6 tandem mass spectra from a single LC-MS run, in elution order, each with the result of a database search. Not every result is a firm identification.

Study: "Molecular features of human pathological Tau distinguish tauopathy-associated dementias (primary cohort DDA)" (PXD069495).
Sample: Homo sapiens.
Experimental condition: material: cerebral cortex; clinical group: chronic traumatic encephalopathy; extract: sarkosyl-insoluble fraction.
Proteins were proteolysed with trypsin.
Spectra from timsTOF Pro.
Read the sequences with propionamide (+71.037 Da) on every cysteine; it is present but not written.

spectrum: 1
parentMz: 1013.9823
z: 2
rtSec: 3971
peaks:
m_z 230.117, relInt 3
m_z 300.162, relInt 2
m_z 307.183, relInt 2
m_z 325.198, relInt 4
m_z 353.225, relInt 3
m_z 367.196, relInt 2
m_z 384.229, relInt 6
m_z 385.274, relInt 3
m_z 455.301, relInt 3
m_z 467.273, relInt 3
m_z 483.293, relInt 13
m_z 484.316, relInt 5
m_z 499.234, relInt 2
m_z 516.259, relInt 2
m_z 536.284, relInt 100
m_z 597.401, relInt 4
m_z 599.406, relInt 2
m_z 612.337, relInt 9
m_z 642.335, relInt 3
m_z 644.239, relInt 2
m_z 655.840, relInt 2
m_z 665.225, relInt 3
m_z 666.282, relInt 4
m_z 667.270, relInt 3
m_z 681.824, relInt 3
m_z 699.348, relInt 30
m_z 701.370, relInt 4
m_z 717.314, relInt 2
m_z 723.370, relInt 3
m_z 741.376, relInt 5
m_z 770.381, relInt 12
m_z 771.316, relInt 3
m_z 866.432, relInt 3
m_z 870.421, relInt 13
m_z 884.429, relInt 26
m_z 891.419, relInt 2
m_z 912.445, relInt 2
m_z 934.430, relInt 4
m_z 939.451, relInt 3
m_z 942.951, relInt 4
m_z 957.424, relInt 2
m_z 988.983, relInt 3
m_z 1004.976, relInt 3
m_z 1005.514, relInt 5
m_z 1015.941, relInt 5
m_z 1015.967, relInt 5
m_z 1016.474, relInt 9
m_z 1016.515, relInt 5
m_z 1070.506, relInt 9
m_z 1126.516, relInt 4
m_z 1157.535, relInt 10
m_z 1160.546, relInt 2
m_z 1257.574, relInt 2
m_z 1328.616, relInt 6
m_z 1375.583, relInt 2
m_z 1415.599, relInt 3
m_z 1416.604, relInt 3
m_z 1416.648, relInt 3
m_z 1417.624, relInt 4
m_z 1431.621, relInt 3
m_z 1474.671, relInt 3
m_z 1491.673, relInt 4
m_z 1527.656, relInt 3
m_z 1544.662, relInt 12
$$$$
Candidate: AALQVEEESWNAYPYTR, probability 0.99
Order not fixed by the main ion series: L3-Q4, P14-R17
What each peak is:
  536.284 y4
  699.348 y5
  884.429 y7
  870.421 b8
  483.293 b5
  770.381 y6
  1544.662 y12
  1157.535 y9
  1070.506 y8
  612.337 b6
  1328.616 b12
  384.229 b4
  741.376 b7
  1126.516 b10-NH3
  1491.673 b13
  942.951 y15^2
  934.430 y15-NH3^2
  723.370 b7-H2O
  1004.976 p-H2O^2
  1527.656 y12-NH3
  455.301 a5
  939.451 b9-H2O
  367.196 b4-NH3
  1257.574 b11

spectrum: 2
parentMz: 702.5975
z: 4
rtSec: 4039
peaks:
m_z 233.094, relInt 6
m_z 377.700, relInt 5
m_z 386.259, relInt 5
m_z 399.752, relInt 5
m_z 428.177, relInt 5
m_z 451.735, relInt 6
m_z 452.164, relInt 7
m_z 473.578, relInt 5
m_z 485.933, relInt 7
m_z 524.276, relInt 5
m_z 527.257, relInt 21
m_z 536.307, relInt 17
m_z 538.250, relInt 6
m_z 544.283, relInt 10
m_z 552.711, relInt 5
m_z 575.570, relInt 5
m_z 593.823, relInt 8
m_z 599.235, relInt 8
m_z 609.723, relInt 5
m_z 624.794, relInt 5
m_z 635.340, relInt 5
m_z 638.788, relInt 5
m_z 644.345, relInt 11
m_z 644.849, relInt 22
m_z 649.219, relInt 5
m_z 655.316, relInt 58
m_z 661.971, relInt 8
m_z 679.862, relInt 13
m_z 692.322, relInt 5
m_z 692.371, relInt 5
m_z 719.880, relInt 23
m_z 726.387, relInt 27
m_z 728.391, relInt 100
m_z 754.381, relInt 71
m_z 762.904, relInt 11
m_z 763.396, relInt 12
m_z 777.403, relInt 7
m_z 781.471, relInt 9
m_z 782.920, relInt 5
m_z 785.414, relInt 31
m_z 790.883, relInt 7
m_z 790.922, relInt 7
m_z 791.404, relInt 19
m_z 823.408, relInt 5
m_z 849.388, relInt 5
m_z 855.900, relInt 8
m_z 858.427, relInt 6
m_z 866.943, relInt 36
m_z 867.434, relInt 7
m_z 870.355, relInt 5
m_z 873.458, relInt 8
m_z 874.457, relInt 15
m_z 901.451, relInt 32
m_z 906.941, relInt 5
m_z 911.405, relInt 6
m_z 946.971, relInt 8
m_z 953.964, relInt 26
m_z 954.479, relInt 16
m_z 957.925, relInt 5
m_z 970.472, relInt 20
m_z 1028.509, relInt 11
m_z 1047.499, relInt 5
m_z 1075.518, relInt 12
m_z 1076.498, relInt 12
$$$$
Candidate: ARPSDQVFCYNPATDSWSAVRPLR, probability 0.99
Order not fixed by the main ion series: A1-D5, S16-W17, S18-R24
What each peak is:
  728.391 y13^2
  754.381 b7
  655.316 b6
  866.943 y15^2
  901.451 b8
  785.414 y14^2
  726.387 a7
  953.964 y16^2
  719.880 y13-NH3^2
  527.257 b5
  536.307 y9^2
  679.862 y12^2
  1075.518 b9
  644.345 y11^2
  781.471 y7-NH3
  873.458 a8
  593.823 y10^2
  452.164 internal CYN
  485.933 y13^3
  538.250 b9^2
  858.427 y15-NH3^2
  1047.499 a9
  399.752 y7^2
  635.340 y11-H2O^2
  377.700 b7^2
  428.177 internal PSDQ

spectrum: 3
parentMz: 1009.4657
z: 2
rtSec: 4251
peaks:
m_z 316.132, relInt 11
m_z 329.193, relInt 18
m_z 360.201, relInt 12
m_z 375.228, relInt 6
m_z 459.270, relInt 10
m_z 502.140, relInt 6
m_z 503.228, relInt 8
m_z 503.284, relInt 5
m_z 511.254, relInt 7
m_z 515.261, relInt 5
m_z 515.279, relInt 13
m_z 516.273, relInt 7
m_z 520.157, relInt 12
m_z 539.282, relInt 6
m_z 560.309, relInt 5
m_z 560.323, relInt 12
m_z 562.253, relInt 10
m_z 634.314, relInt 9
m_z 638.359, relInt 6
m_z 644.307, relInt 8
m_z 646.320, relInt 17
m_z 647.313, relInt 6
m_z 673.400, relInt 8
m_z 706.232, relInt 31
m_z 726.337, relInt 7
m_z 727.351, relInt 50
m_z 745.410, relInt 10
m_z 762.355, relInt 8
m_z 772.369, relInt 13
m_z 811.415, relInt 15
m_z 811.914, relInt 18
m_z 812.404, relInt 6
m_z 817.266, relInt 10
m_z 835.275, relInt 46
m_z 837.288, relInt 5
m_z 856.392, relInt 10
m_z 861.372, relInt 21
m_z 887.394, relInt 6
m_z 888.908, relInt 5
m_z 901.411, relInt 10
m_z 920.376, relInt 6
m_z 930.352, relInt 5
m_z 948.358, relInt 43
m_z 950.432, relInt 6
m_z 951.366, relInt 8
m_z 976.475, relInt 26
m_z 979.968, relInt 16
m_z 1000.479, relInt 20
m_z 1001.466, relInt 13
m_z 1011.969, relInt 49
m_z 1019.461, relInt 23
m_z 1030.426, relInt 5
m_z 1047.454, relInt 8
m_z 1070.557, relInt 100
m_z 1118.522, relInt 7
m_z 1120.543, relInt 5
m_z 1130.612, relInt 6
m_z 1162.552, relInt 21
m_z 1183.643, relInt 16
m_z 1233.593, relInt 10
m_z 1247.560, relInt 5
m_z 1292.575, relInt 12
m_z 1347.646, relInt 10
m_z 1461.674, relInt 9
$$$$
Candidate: DSSDDWEIPDGQITVGQR, probability 0.90
Order not fixed by the main ion series: D1-D5, P9-Q12, G16-R18
What each peak is:
  1070.557 y10
  835.275 b7
  948.358 b8
  706.232 b6
  1183.643 y11
  360.201 y3
  520.157 b5
  856.392 y15-NH3^2
  459.270 y4
  817.266 b7-H2O
  673.400 y6
  511.254 internal PDGQI
  502.140 b5-H2O
  930.352 b8-H2O
  560.309 y5

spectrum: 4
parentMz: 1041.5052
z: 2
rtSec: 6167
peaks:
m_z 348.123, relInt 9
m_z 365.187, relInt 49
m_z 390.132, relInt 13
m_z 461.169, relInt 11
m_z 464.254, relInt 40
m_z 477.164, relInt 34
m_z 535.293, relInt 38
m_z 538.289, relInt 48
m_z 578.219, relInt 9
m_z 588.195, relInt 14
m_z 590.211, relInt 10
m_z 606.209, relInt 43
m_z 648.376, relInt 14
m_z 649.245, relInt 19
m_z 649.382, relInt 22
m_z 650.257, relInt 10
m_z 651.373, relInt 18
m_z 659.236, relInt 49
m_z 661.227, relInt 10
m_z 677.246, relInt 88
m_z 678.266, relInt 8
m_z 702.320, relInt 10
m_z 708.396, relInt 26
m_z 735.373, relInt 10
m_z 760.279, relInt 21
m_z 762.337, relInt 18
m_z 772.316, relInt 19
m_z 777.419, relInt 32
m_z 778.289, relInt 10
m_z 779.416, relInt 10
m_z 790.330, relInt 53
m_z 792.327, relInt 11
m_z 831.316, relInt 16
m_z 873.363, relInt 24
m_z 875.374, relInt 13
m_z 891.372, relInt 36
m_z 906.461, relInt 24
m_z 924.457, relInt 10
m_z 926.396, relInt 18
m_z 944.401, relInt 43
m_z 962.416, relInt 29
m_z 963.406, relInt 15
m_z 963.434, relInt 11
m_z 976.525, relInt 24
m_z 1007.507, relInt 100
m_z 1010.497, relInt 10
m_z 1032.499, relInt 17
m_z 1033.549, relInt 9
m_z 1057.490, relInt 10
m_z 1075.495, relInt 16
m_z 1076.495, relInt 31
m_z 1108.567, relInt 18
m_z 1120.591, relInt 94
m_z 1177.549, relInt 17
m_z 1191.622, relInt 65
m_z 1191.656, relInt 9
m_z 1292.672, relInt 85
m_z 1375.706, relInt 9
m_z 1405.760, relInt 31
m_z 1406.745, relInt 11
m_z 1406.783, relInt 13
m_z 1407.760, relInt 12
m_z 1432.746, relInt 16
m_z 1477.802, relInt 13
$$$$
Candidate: SEMEEALTAITEELAVSMK, probability 0.99
Order not fixed by the main ion series: S1-M3, S17-K19
What each peak is:
  1007.507 y9
  1120.591 y10
  677.246 b6
  1292.672 y12
  1191.622 y11
  790.330 b7
  365.187 y3
  659.236 b6-H2O
  606.209 b5
  944.401 b9-H2O
  464.254 y4
  535.293 y5
  891.372 b8
  477.164 b4
  777.419 y7
  1405.760 y13
  962.416 b9
  906.461 y8
  873.363 b8-H2O
  772.316 b7-H2O
  762.337 a7
  1032.499 p-H2O^2
  1075.495 b10
  588.195 b5-H2O
  648.376 y6
  390.132 internal EME
  461.169 internal MEEA
  1057.490 b10-H2O
  924.457 y17-H2O^2
  348.123 b3

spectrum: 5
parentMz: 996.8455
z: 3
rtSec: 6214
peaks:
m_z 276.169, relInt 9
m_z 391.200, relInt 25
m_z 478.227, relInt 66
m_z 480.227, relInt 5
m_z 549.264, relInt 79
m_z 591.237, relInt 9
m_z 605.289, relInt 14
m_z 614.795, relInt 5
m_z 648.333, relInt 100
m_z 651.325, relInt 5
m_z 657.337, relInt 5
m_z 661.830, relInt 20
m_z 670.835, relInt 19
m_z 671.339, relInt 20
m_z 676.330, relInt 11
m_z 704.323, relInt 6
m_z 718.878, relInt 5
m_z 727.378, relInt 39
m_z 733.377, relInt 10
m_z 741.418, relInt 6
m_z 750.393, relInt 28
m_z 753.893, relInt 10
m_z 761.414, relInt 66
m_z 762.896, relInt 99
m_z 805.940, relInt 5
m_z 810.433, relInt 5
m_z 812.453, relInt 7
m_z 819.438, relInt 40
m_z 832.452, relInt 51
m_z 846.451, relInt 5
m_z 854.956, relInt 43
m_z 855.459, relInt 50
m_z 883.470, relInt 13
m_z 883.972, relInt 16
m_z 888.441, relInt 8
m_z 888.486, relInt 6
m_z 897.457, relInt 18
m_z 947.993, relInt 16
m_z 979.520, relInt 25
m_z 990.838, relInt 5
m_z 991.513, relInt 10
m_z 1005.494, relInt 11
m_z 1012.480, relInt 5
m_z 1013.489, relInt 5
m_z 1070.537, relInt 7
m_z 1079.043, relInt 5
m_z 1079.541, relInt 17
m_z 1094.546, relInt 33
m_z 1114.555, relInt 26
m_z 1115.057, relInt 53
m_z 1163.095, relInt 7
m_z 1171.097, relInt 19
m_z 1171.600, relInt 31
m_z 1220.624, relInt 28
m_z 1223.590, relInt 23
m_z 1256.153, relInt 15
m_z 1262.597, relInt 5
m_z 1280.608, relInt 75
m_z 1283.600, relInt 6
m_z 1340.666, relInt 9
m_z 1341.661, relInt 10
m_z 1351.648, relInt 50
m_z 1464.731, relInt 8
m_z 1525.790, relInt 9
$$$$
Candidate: LRGDLGDFFVGCIFTAELSTPFVSLGR, probability 0.60
What each peak is:
  762.896 y14^2
  1351.648 b12
  819.438 y15^2
  727.378 b7
  1220.624 b22-H2O^2
  897.457 y16-H2O^2
  676.330 b12^2
  753.893 y14-H2O^2
  1464.731 b13
  990.838 p-H2O^3
  1013.489 b18^2
  810.433 y15-H2O^2

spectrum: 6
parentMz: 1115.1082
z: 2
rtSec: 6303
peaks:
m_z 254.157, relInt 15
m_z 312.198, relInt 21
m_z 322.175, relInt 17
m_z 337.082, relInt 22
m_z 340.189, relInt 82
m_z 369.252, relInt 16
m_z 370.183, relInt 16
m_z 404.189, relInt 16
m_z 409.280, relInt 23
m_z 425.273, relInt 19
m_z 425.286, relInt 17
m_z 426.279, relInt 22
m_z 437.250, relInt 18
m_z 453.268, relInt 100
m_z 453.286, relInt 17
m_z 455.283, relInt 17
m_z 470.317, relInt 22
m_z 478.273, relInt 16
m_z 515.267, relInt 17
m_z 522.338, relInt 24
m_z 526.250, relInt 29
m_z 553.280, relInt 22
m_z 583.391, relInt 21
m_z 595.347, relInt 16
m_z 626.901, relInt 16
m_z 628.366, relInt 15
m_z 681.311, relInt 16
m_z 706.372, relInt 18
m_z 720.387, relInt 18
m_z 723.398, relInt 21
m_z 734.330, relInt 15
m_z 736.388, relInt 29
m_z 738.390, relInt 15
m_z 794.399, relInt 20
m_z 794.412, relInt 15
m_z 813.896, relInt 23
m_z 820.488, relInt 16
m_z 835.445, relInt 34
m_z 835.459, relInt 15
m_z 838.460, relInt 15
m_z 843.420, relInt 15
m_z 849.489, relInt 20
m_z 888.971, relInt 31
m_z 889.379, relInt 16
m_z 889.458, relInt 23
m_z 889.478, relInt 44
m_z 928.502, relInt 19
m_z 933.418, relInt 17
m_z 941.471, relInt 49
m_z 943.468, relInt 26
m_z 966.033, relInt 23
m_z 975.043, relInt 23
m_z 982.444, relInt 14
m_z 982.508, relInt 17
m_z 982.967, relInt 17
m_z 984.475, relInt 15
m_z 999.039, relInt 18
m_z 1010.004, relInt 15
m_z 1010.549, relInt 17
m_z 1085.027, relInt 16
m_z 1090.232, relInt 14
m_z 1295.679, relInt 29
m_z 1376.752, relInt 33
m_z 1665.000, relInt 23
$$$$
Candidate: IPEIPADVVGALLFLEDYVR, probability 0.90
Order not fixed by the main ion series: I1-E3, P5-D7, G10-L13, E16-D17, Y18-R20
What each peak is:
  453.268 b4
  340.189 b3
  941.471 y7
  889.478 y16^2 M+1
  1376.752 y12-H2O
  888.971 y16^2
  1295.679 y11
  736.388 b7
  312.198 a3
  794.399 y6
  425.273 a4
  437.250 y3
  322.175 b3-H2O
  681.311 y5
  835.459 b8